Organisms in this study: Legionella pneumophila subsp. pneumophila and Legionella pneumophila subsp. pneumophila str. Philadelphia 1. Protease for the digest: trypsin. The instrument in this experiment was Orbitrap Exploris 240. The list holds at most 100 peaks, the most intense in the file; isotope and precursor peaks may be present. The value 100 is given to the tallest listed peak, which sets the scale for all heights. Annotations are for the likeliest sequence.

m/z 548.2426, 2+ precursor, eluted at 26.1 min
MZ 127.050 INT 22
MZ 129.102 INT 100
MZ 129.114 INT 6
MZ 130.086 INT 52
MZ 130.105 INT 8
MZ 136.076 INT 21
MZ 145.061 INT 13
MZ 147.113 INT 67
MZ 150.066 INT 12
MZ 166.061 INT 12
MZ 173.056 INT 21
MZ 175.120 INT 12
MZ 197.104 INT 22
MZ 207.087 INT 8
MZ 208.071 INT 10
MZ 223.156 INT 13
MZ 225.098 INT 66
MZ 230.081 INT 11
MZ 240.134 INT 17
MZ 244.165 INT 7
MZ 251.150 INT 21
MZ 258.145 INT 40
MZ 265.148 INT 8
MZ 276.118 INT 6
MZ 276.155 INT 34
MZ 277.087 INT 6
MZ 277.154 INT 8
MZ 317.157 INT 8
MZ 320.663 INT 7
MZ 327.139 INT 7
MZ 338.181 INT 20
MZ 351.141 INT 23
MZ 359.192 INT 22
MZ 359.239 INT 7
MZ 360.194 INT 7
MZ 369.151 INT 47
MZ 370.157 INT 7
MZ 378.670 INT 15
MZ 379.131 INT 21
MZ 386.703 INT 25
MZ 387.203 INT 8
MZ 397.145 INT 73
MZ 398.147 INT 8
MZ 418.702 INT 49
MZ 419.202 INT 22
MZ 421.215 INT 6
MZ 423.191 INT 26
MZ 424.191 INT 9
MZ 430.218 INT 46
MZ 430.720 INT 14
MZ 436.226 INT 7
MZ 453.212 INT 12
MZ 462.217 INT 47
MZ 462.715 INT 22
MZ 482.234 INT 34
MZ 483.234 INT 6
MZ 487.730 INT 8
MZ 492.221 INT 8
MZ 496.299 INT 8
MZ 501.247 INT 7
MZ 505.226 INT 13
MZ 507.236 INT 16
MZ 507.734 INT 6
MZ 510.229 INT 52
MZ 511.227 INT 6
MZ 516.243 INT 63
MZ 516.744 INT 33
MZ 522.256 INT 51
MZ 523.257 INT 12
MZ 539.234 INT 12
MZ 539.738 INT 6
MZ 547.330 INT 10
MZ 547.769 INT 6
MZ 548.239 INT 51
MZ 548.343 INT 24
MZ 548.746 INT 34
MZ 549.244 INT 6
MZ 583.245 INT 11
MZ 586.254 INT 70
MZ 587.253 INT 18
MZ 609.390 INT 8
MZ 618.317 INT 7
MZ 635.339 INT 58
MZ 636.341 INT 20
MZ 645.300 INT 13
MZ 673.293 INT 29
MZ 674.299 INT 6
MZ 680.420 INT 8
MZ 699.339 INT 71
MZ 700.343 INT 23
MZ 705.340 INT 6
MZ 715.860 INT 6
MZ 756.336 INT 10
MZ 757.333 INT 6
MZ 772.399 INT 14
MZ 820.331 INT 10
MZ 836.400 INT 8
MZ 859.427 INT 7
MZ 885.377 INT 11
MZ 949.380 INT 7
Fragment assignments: y1 = 147.113, y2 = 276.155, y3 = 423.191, y4 = 586.254, y5 = 699.339, y6 = 836.400, y6^2+ = 418.702, y7^2+ = 462.217, b2 = 173.056, b4 = 397.145, b5 = 510.229, b6 = 673.293, b7 = 820.331, b8 = 949.380, y1-18 = 129.102, y1-17 = 130.086, y2-18 = 258.145, y3-64 = 359.192, y4-64 = 522.256, y5-64 = 635.339, y6-64 = 772.399, y6-64^2+ = 386.703, y7-64 = 859.427, y7-64^2+ = 430.218, y7-18^2+ = 453.212, b4-18 = 379.131, b5-18 = 492.221, b7-64 = 756.336, b8-64 = 885.377, a2 = 145.061, a4 = 369.151, a5 = 482.234, a6 = 645.300, precursor-64^2+ = 516.243, precursor-18^2+ = 539.234, precursor^2+ = 548.239, SH-28 internal = 197.104, SH-18 internal = 207.087, HI-28 internal = 223.156, SH internal = 225.098, HI internal = 251.150, M(ox)E internal = 277.087, IY internal = 277.154, SHI internal = 338.181, IYM(ox) internal = 424.191, SHIY internal = 501.247, imm(Y) = 136.076, y1-18 isotope = 130.105, y3-64 isotope = 360.194, a4 isotope = 370.157, y6-64^2+ isotope = 387.203, b4 isotope = 398.147, y6^2+ isotope = 419.202, y7-64^2+ isotope = 430.720, y7^2+ isotope = 462.715, a5 isotope = 483.234, precursor-64^2+ isotope = 516.744, y4-64 isotope = 523.257, precursor-18^2+ isotope = 539.738, y4 isotope = 587.253, y5-64 isotope = 636.341, b6 isotope = 674.299, y5 isotope = 700.343, b7-64 isotope = 757.333
First choice: GDSHIYM(ox)EK, confident, 99%
PTMs: oxidation on M7
Chemical formula: C46H70N12O17S
Calculated mass: 1094.4703 Da
Termini: one end was not made by the enzyme